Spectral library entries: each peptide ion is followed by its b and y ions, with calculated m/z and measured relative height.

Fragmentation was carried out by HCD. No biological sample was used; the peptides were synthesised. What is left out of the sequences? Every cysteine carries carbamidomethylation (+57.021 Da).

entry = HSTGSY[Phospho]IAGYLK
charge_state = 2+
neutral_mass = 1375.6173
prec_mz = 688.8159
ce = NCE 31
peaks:
147.113 / 64 [y1];
225.098 / 100 [b2];
260.197 / 46 [y2];
357.118 / 8 [b6++];
423.260 / 15 [y3];
477.689 / 6 [b9++];
480.282 / 31 [y4];
551.319 / 22 [y5];
664.403 / 5 [y6];
713.229 / 7 [b6];
826.313 / 16 [b7];
897.350 / 5 [b8];
954.372 / 36 [b9];
1051.486 / 40 [y9];
1117.435 / 42 [b10];
1152.534 / 75 [y10];
1230.519 / 16 [b11];
1239.566 / 57 [y11]

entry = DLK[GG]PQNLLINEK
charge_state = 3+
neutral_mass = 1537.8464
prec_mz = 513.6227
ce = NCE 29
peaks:
147.113 / 27 [y1];
229.118 / 22 [b2];
276.155 / 10 [y2];
390.198 / 40 [y3];
471.256 / 61 [b3];
503.282 / 76 [y4];
534.806 / 34 [y9++];
616.366 / 100 [y5];
632.356 / 10 [b10++];
655.875 / 28 [y10++];
696.367 / 14 [b5];
729.451 / 28 [y6];
810.410 / 21 [b6];
843.493 / 24 [y7];
923.495 / 10 [b7];
1068.605 / 6 [y9]

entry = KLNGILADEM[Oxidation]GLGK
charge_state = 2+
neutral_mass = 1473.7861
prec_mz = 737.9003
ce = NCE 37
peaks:
147.113 / 39 [y1];
204.134 / 100 [y2];
317.218 / 41 [y3];
356.229 / 83 [b3];
374.240 / 92 [y4];
413.251 / 82 [b4];
521.275 / 50 [y5];
526.335 / 38 [b5];
639.419 / 9 [b6];
650.318 / 50 [y6];
710.456 / 7 [b7];
765.345 / 30 [y7];
836.382 / 64 [y8];
949.466 / 70 [y9];
954.525 / 12 [b9];
1062.550 / 12 [y10];
1101.561 / 9 [b10];
1119.571 / 88 [y11];
1233.614 / 13 [y12]

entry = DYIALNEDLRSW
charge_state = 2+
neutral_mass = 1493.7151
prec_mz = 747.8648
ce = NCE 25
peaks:
205.097 / 18 [y1];
279.098 / 100 [b2];
292.129 / 25 [y2];
392.182 / 72 [b3];
448.230 / 24 [y3];
463.219 / 68 [b4];
516.759 / 7 [y8++];
552.278 / 3 [y9++];
561.314 / 19 [y4];
576.303 / 17 [b5];
602.304 / 2 [b10++];
608.820 / 18 [y10++];
676.341 / 20 [y5];
690.346 / 4 [b6];
805.384 / 26 [y6];
819.388 / 4 [b7];
919.427 / 90 [y7];
934.415 / 2 [b8];
1032.511 / 55 [y8];
1047.499 / 1 [b9];
1103.548 / 89 [y9];
1203.600 / 13 [b10];
1216.632 / 11 [y10];
1290.632 / 6 [b11]

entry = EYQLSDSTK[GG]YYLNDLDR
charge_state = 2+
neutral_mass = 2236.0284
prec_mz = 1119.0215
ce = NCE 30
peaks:
175.119 / 32 [y1];
290.146 / 14 [y2];
293.113 / 12 [b2];
403.230 / 36 [y3];
421.172 / 82 [b3];
518.257 / 28 [y4];
534.256 / 14 [b4];
621.288 / 5 [b5];
632.300 / 65 [y5];
657.328 / 4 [y9++];
707.852 / 3 [y10++];
736.315 / 5 [b6];
745.384 / 62 [y6];
751.368 / 6 [y11++];
823.347 / 4 [b7];
852.397 / 9 [y13++];
908.447 / 93 [y7];
908.939 / 8 [y14++];
924.395 / 4 [b8];
972.969 / 7 [y15++];
1054.500 / 5 [y16++];
1071.510 / 100 [y8];
1166.532 / 4 [b9];
1313.648 / 32 [y9];
1329.596 / 3 [b10];
1414.696 / 21 [y10];
1501.728 / 33 [y11];
1616.755 / 26 [y12];
1703.787 / 48 [y13];
1816.871 / 17 [y14]

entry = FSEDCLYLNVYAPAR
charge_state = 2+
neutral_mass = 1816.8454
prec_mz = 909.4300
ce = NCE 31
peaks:
175.119 / 9 [y1];
235.108 / 10 [b2];
246.156 / 2 [y2];
343.209 / 51 [y3];
364.150 / 4 [b3];
414.246 / 35 [y4];
479.177 / 12 [b4];
577.309 / 49 [y5];
639.208 / 4 [b5];
676.378 / 23 [y6];
752.292 / 4 [b6];
790.421 / 68 [y7];
903.505 / 78 [y8];
1066.568 / 100 [y9];
1179.652 / 31 [y10];
1241.551 / 2 [b10];
1339.683 / 20 [y11];
1454.710 / 14 [y12];
1583.752 / 3 [y13]

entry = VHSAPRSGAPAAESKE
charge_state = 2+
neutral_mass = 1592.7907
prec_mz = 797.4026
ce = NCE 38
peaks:
148.060 / 2 [y1];
237.135 / 100 [b2];
276.155 / 41 [y2];
324.167 / 20 [b3];
363.187 / 34 [y3];
395.204 / 7 [b4];
432.228 / 5 [b9++];
480.754 / 5 [b10++];
492.230 / 5 [y4];
516.273 / 15 [b11++];
551.791 / 14 [b12++];
563.267 / 7 [y5];
616.313 / 10 [b13++];
634.304 / 2 [y6];
635.823 / 1 [y13++];
648.358 / 4 [b6];
659.829 / 4 [b14++];
679.339 / 4 [y14++];
723.876 / 5 [b15++];
731.357 / 12 [y7];
735.390 / 2 [b7];
747.868 / 12 [y15++];
792.411 / 5 [b8];
863.448 / 27 [b9];
946.448 / 2 [y10];
960.501 / 2 [b10];
1031.538 / 15 [b11];
1102.575 / 24 [b12];
1199.601 / 16 [y12];
1231.618 / 46 [b13];
1270.639 / 9 [y13];
1318.650 / 10 [b14];
1357.671 / 37 [y14]

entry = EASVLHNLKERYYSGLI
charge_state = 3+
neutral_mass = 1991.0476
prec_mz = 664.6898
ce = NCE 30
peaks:
132.102 / 100 [y1];
201.087 / 14 [b2];
245.186 / 17 [y2];
288.119 / 8 [b3];
387.187 / 6 [b4];
500.271 / 3 [b5];
621.348 / 3 [y10++];
637.330 / 7 [b6];
720.883 / 3 [b12++];
746.899 / 23 [y12++];
802.415 / 9 [b13++];
803.441 / 22 [y13++];
845.931 / 5 [b14++];
852.975 / 10 [y14++];
864.457 / 3 [b8];
874.442 / 66 [b15++];
896.491 / 44 [y15++];
930.984 / 57 [b16++];
1000.510 / 8 [y8];
1128.605 / 3 [y9]

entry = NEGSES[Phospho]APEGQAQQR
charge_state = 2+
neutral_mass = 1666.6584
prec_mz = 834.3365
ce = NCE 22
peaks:
175.119 / 10 [y1];
244.093 / 7 [b2];
301.114 / 4 [b3];
303.178 / 9 [y2];
388.146 / 8 [b4];
431.236 / 15 [y3];
502.273 / 22 [y4];
517.189 / 9 [b5];
687.353 / 17 [y6];
712.794 / 25 [y13++];
755.224 / 12 [b7];
777.315 / 22 [y14++];
913.449 / 100 [y8];
981.320 / 12 [b9];
984.486 / 10 [y9];
1151.484 / 13 [y10];
1166.400 / 7 [b11];
1237.437 / 4 [b12];
1424.580 / 5 [y13]

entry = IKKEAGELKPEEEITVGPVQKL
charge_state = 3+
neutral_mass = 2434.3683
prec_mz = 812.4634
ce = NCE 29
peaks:
242.186 / 62 [b2];
260.197 / 64 [y2];
388.255 / 24 [y3];
421.261 / 5 [y8++];
499.324 / 26 [b4];
570.361 / 10 [b5];
584.377 / 36 [y5];
612.353 / 10 [b11++];
627.382 / 5 [b6];
641.398 / 100 [y6];
676.875 / 12 [b12++];
719.893 / 26 [y13++];
740.466 / 36 [y7];
741.396 / 43 [b13++];
756.425 / 57 [b7];
783.940 / 26 [y14++];
797.938 / 36 [b14++];
840.483 / 17 [y15++];
841.514 / 71 [y8];
848.462 / 31 [b15++];
869.509 / 40 [b8];
897.996 / 33 [b16++];
926.507 / 57 [b17++];
933.515 / 21 [y17++];
954.598 / 21 [y9];
969.033 / 29 [y18++];
997.604 / 45 [b9];
1024.567 / 26 [b19++];
1033.554 / 52 [y19++];
1083.641 / 14 [y10];
1088.597 / 21 [b20++];
1097.602 / 93 [y20++];
1212.683 / 12 [y11];
1341.726 / 7 [y12];
1438.779 / 67 [y13]

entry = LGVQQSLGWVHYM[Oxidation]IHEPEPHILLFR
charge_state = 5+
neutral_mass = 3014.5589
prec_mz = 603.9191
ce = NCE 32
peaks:
171.113 / 25 [b2];
175.119 / 11 [y1];
270.181 / 10 [b3];
322.187 / 6 [y2];
398.240 / 8 [b4];
399.753 / 18 [y6++];
435.271 / 23 [y3];
448.279 / 100 [y7++];
526.298 / 6 [b5];
548.355 / 59 [y4];
561.327 / 34 [y9++];
613.330 / 6 [b6];
625.848 / 3 [y10++];
632.314 / 1 [b16+++];
650.001 / 28 [y15+++];
661.440 / 46 [y5];
694.378 / 10 [y11++];
707.679 / 1 [b18+++];
745.051 / 7 [y17+++];
750.920 / 3 [y12++];
764.058 / 32 [y18+++];
783.436 / 3 [b8];
801.753 / 8 [y19+++];
824.437 / 5 [y13++];
830.763 / 14 [y20+++];
873.449 / 2 [y21+++];
883.446 / 2 [b15++];
895.551 / 25 [y7];
905.969 / 10 [y14++];
969.515 / 2 [b9];
974.499 / 10 [y15++];
1024.033 / 4 [y16++];
1121.647 / 32 [y9];
1145.583 / 2 [y18++];
1250.689 / 3 [y10]